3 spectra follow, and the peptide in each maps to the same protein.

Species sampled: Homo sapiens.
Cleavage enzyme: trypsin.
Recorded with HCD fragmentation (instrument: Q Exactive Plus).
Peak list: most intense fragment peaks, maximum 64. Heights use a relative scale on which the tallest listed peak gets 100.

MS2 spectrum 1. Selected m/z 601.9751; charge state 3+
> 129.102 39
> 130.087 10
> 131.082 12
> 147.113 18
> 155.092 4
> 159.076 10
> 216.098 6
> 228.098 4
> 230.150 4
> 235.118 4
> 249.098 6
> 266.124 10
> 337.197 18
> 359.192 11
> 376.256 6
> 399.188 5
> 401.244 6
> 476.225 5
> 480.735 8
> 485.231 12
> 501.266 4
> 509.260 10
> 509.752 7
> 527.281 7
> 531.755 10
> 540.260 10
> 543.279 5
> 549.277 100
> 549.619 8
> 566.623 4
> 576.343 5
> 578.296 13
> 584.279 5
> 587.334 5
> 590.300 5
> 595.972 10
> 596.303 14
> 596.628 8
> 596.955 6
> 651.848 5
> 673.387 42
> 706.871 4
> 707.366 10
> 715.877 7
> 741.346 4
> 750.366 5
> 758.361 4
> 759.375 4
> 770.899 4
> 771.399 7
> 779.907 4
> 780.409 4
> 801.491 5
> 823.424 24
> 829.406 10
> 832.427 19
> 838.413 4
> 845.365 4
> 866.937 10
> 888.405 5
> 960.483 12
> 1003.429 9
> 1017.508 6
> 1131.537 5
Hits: {"ASSQQEKEDKPAETKK": "confident, 99%"}
Assignments:
> 129.102 39 <y1-H2O>
> 130.087 10 <y1-NH3>
> 131.082 12 <a2>
> 147.113 18 <y1>
> 155.092 4 <unassigned>
> 159.076 10 <b2>
> 216.098 6 <internal-SQ>
> 228.098 4 <b3-H2O>
> 230.150 4 <internal-TK>
> 235.118 4 <unassigned>
> 249.098 6 <unassigned>
> 266.124 10 <unassigned>
> 337.197 18 <y6++>
> 359.192 11 <internal-ETK>
> 376.256 6 <y3>
> 399.188 5 <internal-PAET>
> 401.244 6 <y7++>
> 476.225 5 <unassigned>
> 480.735 8 <unassigned>
> 485.231 12 <unassigned>
> 501.266 4 <internal-KEDK>
> 509.260 10 <unassigned>
> 509.752 7 <unassigned>
> 527.281 7 <internal-PAETK>
> 531.755 10 <unassigned>
> 540.260 10 <unassigned>
> 543.279 5 <unassigned>
> 549.277 100 <unassigned>
> 549.619 8 <unassigned>
> 566.623 4 <unassigned>
> 576.343 5 <unassigned>
> 578.296 13 <y15+++>
> 584.279 5 <unassigned>
> 587.334 5 <y10++>
> 590.300 5 <unassigned>
> 595.972 10 <precursor-H2O+++>
> 596.303 14 <precursor-NH3+++>
> 596.628 8 <unassigned>
> 596.955 6 <unassigned>
> 651.848 5 <y11++>
> 673.387 42 <y6>
> 706.871 4 <y12-H2O++>
> 707.366 10 <y12-NH3++>
> 715.877 7 <y12++>
> 741.346 4 <b7-H2O>
> 750.366 5 <unassigned>
> 758.361 4 <unassigned>
> 759.375 4 <unassigned>
> 770.899 4 <y13-H2O++>
> 771.399 7 <y13-NH3++>
> 779.907 4 <y13++>
> 780.409 4 <y13++ iso1>
> 801.491 5 <y7>
> 823.424 24 <y14++>
> 829.406 10 <b15++>
> 832.427 19 <unassigned>
> 838.413 4 <unassigned>
> 845.365 4 <unassigned>
> 866.937 10 <y15++>
> 888.405 5 <b8>
> 960.483 12 <unassigned>
> 1003.429 9 <b9>
> 1017.508 6 <unassigned>
> 1131.537 5 <b10>

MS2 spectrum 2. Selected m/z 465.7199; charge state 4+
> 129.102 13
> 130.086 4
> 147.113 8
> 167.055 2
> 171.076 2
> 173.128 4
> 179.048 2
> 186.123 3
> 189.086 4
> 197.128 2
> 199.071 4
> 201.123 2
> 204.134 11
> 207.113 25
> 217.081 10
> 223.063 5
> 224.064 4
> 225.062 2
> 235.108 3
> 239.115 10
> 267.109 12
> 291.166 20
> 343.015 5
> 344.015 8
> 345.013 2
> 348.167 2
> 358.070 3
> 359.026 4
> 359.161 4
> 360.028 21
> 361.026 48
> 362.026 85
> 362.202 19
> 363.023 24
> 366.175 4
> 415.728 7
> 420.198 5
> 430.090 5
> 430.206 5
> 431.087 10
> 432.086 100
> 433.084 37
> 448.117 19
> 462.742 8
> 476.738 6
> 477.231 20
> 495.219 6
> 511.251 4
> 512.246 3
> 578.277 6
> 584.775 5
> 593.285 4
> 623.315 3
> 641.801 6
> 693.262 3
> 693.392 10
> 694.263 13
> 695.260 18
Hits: {"HEVEKSEISENTDASGK": "confident, 99%"}
Assignments:
> 129.102 13 <y1-H2O>
> 130.086 4 <y1-NH3>
> 147.113 8 <y1>
> 167.055 2 <unassigned>
> 171.076 2 <unassigned>
> 173.128 4 <unassigned>
> 179.048 2 <unassigned>
> 186.123 3 <y2-H2O>
> 189.086 4 <unassigned>
> 197.128 2 <unassigned>
> 199.071 4 <unassigned>
> 201.123 2 <unassigned>
> 204.134 11 <y2>
> 207.113 25 <unassigned>
> 217.081 10 <unassigned>
> 223.063 5 <unassigned>
> 224.064 4 <unassigned>
> 225.062 2 <unassigned>
> 235.108 3 <unassigned>
> 239.115 10 <y5++>
> 267.109 12 <b2>
> 291.166 20 <y3>
> 343.015 5 <unassigned>
> 344.015 8 <unassigned>
> 345.013 2 <unassigned>
> 348.167 2 <b3-H2O>
> 358.070 3 <unassigned>
> 359.026 4 <unassigned>
> 359.161 4 <unassigned>
> 360.028 21 <unassigned>
> 361.026 48 <unassigned>
> 362.026 85 <unassigned>
> 362.202 19 <y4>
> 363.023 24 <unassigned>
> 366.175 4 <b3>
> 415.728 7 <unassigned>
> 420.198 5 <b7++>
> 430.090 5 <unassigned>
> 430.206 5 <unassigned>
> 431.087 10 <unassigned>
> 432.086 100 <unassigned>
> 433.084 37 <unassigned>
> 448.117 19 <unassigned>
> 462.742 8 <unassigned>
> 476.738 6 <b8++>
> 477.231 20 <y5>
> 495.219 6 <b4>
> 511.251 4 <y10++>
> 512.246 3 <unassigned>
> 578.277 6 <y6>
> 584.775 5 <b10++>
> 593.285 4 <unassigned>
> 623.315 3 <b5>
> 641.801 6 <b11++>
> 693.262 3 <unassigned>
> 693.392 10 <unassigned>
> 694.263 13 <unassigned>
> 695.260 18 <unassigned>

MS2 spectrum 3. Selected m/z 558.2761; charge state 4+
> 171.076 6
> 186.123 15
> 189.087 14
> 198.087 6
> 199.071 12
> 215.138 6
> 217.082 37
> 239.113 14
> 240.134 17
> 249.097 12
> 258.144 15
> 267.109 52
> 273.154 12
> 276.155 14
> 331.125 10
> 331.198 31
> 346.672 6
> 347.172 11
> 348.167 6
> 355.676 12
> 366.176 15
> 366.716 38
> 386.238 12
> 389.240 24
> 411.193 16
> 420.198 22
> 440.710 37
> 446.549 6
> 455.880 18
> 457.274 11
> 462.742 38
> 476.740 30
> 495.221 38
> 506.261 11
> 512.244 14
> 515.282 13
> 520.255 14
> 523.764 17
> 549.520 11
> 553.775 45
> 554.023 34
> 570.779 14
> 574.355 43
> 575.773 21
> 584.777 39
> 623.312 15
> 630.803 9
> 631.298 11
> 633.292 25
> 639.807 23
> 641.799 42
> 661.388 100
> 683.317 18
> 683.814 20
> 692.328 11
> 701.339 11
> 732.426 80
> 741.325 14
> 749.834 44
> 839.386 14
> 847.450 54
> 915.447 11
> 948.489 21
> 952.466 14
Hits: {"HEVEKSEISENTDASGKIEK": "confident, 99%"}
Assignments:
> 171.076 6 <unassigned>
> 186.123 15 <internal-GK>
> 189.087 14 <internal-SE-CO>
> 198.087 6 <unassigned>
> 199.071 12 <internal-SE-H2O>
> 215.138 6 <unassigned>
> 217.082 37 <internal-SE>
> 239.113 14 <a2>
> 240.134 17 <unassigned>
> 249.097 12 <b2-H2O>
> 258.144 15 <y2-H2O>
> 267.109 52 <b2>
> 273.154 12 <internal-SGK>
> 276.155 14 <y2>
> 331.125 10 <internal-SEN>
> 331.198 31 <y6++>
> 346.672 6 <b6-H2O++>
> 347.172 11 <b9+++>
> 348.167 6 <b3-H2O>
> 355.676 12 <b6++>
> 366.176 15 <b3>
> 366.716 38 <y7++>
> 386.238 12 <internal-SGKI>
> 389.240 24 <y3>
> 411.193 16 <b7-H2O++>
> 420.198 22 <b7++>
> 440.710 37 <unassigned>
> 446.549 6 <unassigned>
> 455.880 18 <unassigned>
> 457.274 11 <unassigned>
> 462.742 38 <unassigned>
> 476.740 30 <b8++>
> 495.221 38 <b4>
> 506.261 11 <unassigned>
> 512.244 14 <unassigned>
> 515.282 13 <unassigned>
> 520.255 14 <b9++>
> 523.764 17 <unassigned>
> 549.520 11 <unassigned>
> 553.775 45 <precursor-H2O++++>
> 554.023 34 <precursor-NH3++++>
> 570.779 14 <unassigned>
> 574.355 43 <y5>
> 575.773 21 <b10-H2O++>
> 584.777 39 <b10++>
> 623.312 15 <b5>
> 630.803 9 <y12-H2O++>
> 631.298 11 <y12-NH3++>
> 633.292 25 <b11-NH3++>
> 639.807 23 <y12++>
> 641.799 42 <b11++>
> 661.388 100 <y6>
> 683.317 18 <b12-H2O++>
> 683.814 20 <b12-NH3++>
> 692.328 11 <b12++>
> 701.339 11 <unassigned>
> 732.426 80 <y7>
> 741.325 14 <b13-NH3++>
> 749.834 44 <b13++>
> 839.386 14 <b7>
> 847.450 54 <y8>
> 915.447 11 <unassigned>
> 948.489 21 <y9>
> 952.466 14 <b8>

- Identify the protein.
  LIM domain and actin-binding protein 1 (LIMA1, Q9UHB6).

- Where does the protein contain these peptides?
  HEVEKSEISENTDASGK (170-186), HEVEKSEISENTDASGKIEK (170-189), ASSQQEKEDKPAETKK (512-527).

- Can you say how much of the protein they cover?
  The protein has 759 residues and they cover 36 of them (5%).